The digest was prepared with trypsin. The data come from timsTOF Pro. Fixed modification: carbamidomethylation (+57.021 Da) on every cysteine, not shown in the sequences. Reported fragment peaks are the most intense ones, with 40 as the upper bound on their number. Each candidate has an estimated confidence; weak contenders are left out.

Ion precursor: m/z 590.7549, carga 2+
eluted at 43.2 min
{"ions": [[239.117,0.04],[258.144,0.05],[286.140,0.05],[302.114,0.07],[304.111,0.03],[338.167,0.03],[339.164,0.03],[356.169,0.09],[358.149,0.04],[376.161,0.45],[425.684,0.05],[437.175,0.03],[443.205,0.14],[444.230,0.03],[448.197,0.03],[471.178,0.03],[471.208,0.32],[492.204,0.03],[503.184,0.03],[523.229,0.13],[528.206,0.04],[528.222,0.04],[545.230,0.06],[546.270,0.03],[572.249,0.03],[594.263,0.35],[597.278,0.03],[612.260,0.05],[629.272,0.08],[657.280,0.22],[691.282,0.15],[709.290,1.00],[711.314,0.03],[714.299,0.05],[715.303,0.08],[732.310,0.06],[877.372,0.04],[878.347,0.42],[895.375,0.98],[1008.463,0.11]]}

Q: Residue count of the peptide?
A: 10 residues long.

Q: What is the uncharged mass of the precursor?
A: 1179.495 Da, found by subtracting 1.00728 from the m/z and multiplying the difference by 2.

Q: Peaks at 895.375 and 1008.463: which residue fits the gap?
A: Gap of 113.088 observed, consistent with residue mass 113.084 for leucine or isoleucine (L/I).

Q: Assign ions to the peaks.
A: 709.290 (y6), 895.375 (y7), 376.161 (y3), 594.263 (y5), 691.282 (y6-H2O), 523.229 (y4), 1008.463 (y8), 356.169 (internal-AFH), 302.114 (internal-WD), 286.140 (b3), 258.144 (a3), 358.149 (y3-H2O), 877.372 (y7-H2O), 448.197 (y7²⁺)

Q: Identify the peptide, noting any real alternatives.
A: DGLWDAFHGY [0.99]

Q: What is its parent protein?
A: Acetyl-CoA acetyltransferase (CCNA_00544, A0A0H3C5Q0), residues 145 to 154.

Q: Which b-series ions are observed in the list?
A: b3.

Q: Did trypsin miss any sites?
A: The peptide contains none.